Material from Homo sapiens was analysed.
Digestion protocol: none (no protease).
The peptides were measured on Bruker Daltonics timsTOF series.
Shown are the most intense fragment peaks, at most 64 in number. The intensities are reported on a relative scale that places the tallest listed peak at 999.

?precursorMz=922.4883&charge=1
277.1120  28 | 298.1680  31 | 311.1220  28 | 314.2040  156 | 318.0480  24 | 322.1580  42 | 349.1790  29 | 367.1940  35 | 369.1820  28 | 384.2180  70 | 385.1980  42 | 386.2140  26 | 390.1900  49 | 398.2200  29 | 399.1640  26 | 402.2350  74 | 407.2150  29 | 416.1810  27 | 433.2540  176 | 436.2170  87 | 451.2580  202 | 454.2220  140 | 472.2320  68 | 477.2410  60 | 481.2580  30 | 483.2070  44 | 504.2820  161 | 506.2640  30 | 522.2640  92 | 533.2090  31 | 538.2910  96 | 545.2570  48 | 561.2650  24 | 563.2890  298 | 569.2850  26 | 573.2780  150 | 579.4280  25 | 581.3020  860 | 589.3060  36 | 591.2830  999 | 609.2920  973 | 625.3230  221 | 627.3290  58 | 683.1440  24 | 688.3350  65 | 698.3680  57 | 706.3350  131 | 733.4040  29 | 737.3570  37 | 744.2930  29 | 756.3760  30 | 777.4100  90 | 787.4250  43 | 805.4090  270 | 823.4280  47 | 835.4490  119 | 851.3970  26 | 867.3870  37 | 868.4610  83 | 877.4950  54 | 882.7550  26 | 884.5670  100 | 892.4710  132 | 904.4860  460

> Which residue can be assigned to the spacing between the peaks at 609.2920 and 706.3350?
Taking the difference yields 97.0430, in agreement with proline (P), residue mass 97.0528.

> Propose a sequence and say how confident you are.
SPLSSHPVV 99%

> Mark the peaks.
b3 298.1680
y3 314.2040
b4-H2O 367.1940
b4 385.1980
y4-H2O 433.2540
y4 451.2580
b5-H2O 454.2220
b5 472.2320
internal PLSSH 522.2640
y5 538.2910
a6 581.3020
b6-H2O 591.2830
b6 609.2920
y6 625.3230
b7-H2O 688.3350
b7 706.3350
a8 777.4100
b8 805.4090
y8 835.4490
p-H2O 904.4860

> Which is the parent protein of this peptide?
Charged multivesicular body protein 7 (CHMP7, Q8WUX9), residues 170 to 178.

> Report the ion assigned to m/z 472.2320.
What appears at m/z 472.2320 is b5, namely the first 5 residues (SPLSS), charge 1+.

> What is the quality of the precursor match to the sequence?
The calculated m/z comes out at 922.4993, for an error of -11.9 ppm.